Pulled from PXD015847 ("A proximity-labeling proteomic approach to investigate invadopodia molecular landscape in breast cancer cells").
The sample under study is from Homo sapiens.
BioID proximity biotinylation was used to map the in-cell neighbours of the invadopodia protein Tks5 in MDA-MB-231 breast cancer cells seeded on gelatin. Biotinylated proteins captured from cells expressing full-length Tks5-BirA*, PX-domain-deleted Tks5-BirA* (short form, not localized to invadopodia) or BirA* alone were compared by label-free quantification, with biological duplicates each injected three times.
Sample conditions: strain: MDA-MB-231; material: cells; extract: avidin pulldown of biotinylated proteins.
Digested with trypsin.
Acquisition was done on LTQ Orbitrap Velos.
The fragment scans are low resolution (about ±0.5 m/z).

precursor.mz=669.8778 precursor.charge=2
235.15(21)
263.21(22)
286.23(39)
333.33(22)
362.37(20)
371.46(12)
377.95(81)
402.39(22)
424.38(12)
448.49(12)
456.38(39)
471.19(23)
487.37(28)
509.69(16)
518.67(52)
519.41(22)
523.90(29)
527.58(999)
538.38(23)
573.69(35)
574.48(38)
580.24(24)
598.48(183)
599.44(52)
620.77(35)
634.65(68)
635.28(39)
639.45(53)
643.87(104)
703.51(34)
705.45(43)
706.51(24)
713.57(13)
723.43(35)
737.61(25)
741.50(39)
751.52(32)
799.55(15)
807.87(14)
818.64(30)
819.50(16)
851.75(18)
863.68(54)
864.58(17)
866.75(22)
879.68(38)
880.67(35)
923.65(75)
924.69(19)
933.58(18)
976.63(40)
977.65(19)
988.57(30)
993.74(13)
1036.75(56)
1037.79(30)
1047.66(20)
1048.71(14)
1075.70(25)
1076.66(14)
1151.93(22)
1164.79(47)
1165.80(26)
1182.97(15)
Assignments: 527.58 y9^2, 598.48 y5, 377.95 y6^2, 923.65 y8-17, 599.44 y5 iso1, 1164.79 b10, 741.50 b6, 456.38 b4, 723.43 b6-18, 1165.80 b10 iso1, 737.61 y6-17, 402.39 y3, 924.69 y8-17 iso1
Call: (+57.02)-IDLGERPVVQR
Match confidence: possible, 50%
Could also be: ID(+57.02)LGERPVVQR - unlikely, 20%
Measured neutral mass: 1337.741 Da